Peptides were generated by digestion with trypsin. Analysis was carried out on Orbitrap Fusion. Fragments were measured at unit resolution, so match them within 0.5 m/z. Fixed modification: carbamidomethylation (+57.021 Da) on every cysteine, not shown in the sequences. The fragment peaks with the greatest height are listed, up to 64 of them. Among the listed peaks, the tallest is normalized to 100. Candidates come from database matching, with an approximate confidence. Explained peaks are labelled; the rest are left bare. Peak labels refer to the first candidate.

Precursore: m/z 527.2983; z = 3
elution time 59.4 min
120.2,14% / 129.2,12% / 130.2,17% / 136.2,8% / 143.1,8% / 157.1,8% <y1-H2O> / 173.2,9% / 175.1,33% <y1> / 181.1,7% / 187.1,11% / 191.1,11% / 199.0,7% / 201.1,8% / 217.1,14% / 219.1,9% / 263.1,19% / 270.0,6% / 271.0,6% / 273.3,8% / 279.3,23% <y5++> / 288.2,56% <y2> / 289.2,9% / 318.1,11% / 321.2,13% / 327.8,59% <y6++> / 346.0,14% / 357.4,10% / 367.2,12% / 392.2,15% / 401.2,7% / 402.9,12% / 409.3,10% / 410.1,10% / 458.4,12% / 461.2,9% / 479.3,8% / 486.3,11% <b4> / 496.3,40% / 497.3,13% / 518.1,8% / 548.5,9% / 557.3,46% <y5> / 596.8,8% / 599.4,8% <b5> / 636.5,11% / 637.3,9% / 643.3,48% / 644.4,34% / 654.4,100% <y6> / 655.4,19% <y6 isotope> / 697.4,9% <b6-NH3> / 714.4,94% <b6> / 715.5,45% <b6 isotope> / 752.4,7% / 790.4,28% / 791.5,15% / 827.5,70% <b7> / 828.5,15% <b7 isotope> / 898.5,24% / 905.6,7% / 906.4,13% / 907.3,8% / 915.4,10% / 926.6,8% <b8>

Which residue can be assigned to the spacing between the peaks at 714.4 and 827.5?
Measured gap 113.1 versus residue mass 113.1: a match to leucine or isoleucine (L/I).

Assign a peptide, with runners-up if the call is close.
{"LRSELDIVPPGDLR": "99%"}

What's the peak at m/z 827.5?
m/z 827.5 represents b7, namely the first 7 residues (LRSELDI), charge 1+.

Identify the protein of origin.
Putative gluconeogenesis factor (MSMEI_3002, I7G8D5), residues 44 to 57.

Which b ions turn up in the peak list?
b4, b5, b6, b7 and b8.

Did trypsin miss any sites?
Yes: after R2 (1 in all).